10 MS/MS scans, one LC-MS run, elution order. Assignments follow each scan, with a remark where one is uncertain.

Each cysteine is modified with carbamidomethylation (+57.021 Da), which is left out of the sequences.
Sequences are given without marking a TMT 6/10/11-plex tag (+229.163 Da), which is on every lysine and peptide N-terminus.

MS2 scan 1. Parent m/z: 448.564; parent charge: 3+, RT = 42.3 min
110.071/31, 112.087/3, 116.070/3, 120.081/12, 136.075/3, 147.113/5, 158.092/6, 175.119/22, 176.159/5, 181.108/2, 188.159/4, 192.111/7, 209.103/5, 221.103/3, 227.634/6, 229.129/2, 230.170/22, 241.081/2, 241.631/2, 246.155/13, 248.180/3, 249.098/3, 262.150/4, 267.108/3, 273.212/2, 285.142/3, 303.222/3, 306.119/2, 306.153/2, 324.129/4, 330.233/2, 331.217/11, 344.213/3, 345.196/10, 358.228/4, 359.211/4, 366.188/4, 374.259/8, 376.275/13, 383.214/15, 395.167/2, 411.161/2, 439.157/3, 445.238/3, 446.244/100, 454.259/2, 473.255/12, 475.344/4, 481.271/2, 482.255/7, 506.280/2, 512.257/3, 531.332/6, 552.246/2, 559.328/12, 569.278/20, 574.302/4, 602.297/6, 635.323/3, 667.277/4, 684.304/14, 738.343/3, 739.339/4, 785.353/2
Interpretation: SSS(ph)LTLPSSR
Confidence in the match: doubtful
Next best: SS(ph)SLTLPSSR [doubtful]; S(ph)SSLTLPSSR [doubtful]; SSSLT(ph)LPSSR [doubtful]
Ion assignments under the best match: y_1 at 175.119 | y_2 at 262.150 | y_4 at 446.244 | y_5 at 559.328 | b_4 at 684.304 | b_5 at 785.353 | y_1-NH3 at 158.092 | b_3-H3PO4 at 473.255 | imm. R-NH3 at 112.087 | whole tag at 230.170

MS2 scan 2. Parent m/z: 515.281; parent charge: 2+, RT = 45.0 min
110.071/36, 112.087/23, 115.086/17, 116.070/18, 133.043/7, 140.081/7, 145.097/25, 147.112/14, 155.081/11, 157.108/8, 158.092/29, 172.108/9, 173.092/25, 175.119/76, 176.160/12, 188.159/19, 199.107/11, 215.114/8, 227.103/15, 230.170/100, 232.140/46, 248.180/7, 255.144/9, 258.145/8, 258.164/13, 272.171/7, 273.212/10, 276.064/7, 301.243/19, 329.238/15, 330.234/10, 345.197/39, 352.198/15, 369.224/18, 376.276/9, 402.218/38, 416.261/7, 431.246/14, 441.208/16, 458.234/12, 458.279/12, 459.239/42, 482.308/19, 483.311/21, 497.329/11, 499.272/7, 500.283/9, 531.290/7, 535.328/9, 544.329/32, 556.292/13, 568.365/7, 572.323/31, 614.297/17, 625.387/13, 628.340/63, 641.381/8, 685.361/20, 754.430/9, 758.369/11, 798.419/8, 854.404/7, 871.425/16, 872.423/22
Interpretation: DNIPEGR
Confidence in the match: tentative
Ion assignments: y_1 at 175.119 | y_2 at 232.140 | y_4 at 458.234 | y_6 at 685.361 | b_1 at 345.197 | b_2 at 459.239 | b_3 at 572.323 | b_5 at 798.419 | y_1-H2O at 157.108 | y_1-NH3 at 158.092 | y_2-NH3 at 215.114 | y_4-NH3 at 441.208 | a_2 at 431.246 | a_3 at 544.329 | imm. R-NH3 at 112.087 | whole tag at 230.170

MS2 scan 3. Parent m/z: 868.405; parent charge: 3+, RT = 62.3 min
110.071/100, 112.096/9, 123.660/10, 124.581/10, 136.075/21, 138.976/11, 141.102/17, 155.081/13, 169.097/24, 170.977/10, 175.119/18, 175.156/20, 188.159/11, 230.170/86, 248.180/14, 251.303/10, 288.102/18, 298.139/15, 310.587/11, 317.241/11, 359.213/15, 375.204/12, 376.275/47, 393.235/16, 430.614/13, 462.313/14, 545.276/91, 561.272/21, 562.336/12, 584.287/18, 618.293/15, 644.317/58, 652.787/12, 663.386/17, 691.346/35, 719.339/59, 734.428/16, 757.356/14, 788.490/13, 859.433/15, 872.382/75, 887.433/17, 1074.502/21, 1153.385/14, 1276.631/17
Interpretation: unknown

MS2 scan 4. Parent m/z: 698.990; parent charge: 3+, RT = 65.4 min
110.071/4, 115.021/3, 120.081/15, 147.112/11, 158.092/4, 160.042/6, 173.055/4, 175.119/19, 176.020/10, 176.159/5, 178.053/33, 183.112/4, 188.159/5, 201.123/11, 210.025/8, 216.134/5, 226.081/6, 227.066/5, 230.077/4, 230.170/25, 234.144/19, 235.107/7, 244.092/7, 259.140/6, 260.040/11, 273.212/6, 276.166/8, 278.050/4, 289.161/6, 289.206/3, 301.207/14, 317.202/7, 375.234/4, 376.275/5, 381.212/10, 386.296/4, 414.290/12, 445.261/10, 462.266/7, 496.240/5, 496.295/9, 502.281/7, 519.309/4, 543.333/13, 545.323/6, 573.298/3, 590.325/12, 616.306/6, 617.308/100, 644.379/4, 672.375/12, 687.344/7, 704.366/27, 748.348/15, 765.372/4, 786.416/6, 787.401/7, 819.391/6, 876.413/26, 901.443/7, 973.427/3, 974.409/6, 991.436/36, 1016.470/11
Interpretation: none found

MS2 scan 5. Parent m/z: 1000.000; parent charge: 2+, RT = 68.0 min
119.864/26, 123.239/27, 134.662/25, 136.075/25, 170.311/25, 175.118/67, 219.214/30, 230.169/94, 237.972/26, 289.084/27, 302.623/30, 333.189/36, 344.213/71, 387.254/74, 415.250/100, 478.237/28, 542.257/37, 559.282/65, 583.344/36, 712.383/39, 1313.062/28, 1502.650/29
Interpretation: GGAPAEGEGAAETLPEASR
Confidence in the match: fairly confident
Elemental formula: C80[13C]4H136N23[15N]O32; Backbone bonds with an ion: 7 of 18; Taxon: Homo sapiens; Order not fixed by the main ion series: G1-G2, P4-A5, G7-L14, P15-E16, A17-S18
Ion assignments: y_1 at 175.118 | y_3 at 333.189 | y_5 at 559.282 | b_2 at 344.213 | b_3 at 415.250 | b_5 at 583.344 | b_6 at 712.383 | y_5-NH3 at 542.257 | a_3 at 387.254 | whole tag at 230.169

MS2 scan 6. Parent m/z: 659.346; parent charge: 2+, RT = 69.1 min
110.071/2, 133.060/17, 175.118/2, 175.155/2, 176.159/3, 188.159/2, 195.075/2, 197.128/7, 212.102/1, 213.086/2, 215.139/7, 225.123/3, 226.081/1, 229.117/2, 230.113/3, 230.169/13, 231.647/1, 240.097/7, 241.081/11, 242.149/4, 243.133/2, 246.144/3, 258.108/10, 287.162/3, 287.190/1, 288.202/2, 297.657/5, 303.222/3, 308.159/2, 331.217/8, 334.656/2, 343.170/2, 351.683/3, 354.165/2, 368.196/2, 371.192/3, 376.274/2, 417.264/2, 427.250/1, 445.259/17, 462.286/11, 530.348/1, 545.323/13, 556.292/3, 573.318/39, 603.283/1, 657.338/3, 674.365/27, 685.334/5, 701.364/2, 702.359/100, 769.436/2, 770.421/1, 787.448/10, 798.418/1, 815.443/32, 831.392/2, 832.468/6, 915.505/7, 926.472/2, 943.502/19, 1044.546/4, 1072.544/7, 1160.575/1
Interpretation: unidentified

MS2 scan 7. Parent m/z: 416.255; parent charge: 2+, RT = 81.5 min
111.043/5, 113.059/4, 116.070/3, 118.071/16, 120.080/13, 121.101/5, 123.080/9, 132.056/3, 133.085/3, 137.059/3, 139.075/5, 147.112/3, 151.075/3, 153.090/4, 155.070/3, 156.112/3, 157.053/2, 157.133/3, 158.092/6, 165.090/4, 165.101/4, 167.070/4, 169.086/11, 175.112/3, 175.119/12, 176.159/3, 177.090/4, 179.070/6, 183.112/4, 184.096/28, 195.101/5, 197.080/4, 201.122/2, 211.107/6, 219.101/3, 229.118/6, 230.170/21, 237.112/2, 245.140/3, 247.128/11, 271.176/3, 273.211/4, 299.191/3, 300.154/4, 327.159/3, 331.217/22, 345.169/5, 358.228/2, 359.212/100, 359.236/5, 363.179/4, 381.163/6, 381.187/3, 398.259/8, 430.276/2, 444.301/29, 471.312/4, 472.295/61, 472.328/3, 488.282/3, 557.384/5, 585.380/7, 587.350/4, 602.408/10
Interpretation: unknown

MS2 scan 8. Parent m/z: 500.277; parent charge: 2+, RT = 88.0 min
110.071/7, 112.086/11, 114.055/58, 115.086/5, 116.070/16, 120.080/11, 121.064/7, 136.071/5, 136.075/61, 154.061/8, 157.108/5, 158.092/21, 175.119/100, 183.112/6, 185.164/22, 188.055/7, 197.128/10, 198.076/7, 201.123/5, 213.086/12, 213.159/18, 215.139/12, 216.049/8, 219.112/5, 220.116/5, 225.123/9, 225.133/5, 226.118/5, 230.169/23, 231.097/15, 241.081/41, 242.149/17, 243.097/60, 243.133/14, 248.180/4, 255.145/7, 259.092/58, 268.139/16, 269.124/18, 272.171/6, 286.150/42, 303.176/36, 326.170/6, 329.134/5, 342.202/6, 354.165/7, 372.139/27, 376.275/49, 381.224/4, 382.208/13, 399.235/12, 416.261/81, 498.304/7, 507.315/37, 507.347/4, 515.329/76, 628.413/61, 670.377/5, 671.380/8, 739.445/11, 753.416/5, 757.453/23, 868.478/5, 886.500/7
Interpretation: none found

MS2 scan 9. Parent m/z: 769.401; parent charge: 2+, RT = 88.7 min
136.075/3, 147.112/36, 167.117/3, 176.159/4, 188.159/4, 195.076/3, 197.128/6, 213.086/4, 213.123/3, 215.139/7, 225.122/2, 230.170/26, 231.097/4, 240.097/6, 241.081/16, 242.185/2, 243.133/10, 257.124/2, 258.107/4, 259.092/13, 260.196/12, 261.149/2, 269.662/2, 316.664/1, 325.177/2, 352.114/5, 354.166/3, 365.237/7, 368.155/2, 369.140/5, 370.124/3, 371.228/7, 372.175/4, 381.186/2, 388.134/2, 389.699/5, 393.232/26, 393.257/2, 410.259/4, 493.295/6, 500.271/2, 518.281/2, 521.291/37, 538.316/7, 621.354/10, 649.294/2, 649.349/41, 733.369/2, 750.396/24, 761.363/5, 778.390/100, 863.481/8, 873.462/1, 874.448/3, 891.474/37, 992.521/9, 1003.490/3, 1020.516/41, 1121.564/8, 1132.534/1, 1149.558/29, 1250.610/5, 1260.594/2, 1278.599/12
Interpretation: MASQPFGRGAMR
Confidence in the match: doubtful
Ion assignments: b_6 at 891.474 | b_6-H2O at 873.462 | b_6-NH3 at 874.448 | whole tag at 230.170

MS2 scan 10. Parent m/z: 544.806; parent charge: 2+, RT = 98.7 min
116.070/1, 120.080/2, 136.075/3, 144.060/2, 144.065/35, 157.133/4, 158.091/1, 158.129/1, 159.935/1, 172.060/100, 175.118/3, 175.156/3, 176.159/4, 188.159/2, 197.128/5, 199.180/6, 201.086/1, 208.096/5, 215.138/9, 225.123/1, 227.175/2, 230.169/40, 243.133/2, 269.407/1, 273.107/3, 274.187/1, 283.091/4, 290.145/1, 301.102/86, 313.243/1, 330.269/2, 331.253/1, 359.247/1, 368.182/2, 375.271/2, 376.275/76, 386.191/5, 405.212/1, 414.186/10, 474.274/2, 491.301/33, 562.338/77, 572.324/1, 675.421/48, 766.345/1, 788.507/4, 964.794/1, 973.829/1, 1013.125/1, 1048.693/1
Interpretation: none found

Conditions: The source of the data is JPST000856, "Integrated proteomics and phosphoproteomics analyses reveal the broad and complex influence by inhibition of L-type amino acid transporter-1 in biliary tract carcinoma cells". The sample material stems from Homo sapiens. Sample details: strain: KKU-100; material: biliary tract cancer cells; extract: whole proteome. Peptides were generated by digestion with trypsin. Analysis was carried out on Q Exactive.